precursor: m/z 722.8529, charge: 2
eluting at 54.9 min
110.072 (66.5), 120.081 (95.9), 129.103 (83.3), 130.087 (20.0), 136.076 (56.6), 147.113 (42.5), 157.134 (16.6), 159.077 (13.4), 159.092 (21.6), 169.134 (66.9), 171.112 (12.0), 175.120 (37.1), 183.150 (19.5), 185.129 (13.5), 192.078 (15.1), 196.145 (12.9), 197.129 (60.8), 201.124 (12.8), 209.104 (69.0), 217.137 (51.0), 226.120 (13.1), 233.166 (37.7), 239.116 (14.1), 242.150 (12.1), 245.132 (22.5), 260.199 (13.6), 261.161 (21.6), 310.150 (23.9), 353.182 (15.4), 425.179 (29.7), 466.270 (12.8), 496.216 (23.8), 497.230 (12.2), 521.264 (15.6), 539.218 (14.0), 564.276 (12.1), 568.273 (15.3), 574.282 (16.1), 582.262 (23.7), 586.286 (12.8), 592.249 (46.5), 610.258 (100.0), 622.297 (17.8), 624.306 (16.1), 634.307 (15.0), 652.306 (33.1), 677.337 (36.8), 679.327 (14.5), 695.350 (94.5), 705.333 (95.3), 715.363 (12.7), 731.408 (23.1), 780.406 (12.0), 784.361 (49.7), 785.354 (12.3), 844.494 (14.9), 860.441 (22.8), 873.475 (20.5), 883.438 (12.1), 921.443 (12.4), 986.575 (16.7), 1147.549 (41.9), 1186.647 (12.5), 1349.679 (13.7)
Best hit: IMYEQFQNMLK, probability 90%
Calculated monoisotopic mass: 1443.6890 Da; Matched intensity: 21%; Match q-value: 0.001; Neutral mass: 1443.691 Da; Stretches of unproven order: I1-M2, Y3-Q5, F6-M9
Fragment annotation: 147.113 y1, 260.199 y2, 780.406 y6, 245.132 b2, 129.103 y1-H2O, 130.087 y1-NH3, 217.137 a2, 120.081 Imm-F, 136.076 Imm-Y

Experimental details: Enzymatic digestion was performed using trypsin. The fragments were produced by HCD.